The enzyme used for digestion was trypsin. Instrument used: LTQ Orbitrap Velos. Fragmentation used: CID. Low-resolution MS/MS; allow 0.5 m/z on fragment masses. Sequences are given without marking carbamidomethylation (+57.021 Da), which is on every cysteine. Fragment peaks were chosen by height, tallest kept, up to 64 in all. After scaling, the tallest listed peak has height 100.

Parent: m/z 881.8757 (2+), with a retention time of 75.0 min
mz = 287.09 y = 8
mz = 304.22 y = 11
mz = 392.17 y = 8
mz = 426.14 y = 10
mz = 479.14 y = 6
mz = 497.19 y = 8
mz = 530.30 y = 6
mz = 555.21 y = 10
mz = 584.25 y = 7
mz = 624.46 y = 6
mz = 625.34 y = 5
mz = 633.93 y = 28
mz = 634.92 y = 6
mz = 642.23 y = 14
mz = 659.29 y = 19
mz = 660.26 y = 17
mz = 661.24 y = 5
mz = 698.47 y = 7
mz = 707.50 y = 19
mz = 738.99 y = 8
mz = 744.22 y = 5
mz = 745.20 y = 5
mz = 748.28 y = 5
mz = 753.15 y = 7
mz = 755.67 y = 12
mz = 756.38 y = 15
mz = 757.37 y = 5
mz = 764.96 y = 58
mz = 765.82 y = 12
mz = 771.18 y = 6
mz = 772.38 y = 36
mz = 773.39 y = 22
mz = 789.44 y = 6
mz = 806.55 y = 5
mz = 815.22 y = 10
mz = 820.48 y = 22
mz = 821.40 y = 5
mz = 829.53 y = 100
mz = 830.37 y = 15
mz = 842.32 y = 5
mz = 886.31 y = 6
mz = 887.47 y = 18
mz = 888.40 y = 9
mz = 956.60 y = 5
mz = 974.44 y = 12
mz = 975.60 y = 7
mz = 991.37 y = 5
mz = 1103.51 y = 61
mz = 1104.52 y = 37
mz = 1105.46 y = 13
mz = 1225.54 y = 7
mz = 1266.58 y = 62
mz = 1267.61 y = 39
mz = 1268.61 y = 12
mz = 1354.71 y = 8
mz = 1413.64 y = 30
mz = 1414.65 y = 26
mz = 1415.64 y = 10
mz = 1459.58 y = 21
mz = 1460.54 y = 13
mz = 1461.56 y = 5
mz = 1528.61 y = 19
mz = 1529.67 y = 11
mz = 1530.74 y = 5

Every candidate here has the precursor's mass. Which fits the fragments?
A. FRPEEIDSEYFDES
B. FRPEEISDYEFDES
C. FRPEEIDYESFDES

Answer: A

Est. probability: 99%
Ions assigned: y4 = 497.19, y5 +Y = 660.26, y6 +E = 789.44, y8 +DS = 991.37, y12 = 1459.58, b2 +FR = 304.22, b4 +PE = 530.30, b5 +E = 659.29, b6 +I = 772.38, b7 +D = 887.47, b8 +S = 974.44, b9 +E = 1103.51, b10 +Y = 1266.58, b10 2+ = 633.93, b11 +F = 1413.64, b11 2+ = 707.50, b12 +D = 1528.61, b12 2+ = 764.96, b13 2+ +E = 829.53, y4-H2O = 479.14, b2-NH3 = 287.09, b8-H2O = 956.60, y5-H2O or b5-NH3 = 642.23, y5 M+1 = 661.24, b6 M+1 = 773.39, b7 M+1 = 888.40, b8 M+1 = 975.60, b10 M+1 = 1267.61, b11 M+1 = 1414.65, y12 M+1 = 1460.54, b12 M+1 = 1529.67